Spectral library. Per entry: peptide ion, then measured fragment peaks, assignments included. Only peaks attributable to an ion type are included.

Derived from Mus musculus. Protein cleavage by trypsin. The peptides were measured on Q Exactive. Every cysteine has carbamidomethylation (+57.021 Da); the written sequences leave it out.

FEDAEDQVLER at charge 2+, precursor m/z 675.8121
84.04  14 imm(E-H2O)
86.10  27 imm(L/I)
101.07  4 imm(Q)
102.05  15 imm(E)
120.08  100 imm(F)
175.12  15 y1
249.12  42 a2
277.12  20 b2
392.14  17 b3
417.24  5 y3
644.37  6 y5
759.40  21 y6
888.43  14 y7
959.48  14 y8
1074.50  33 y9
Estimated confidence: very strong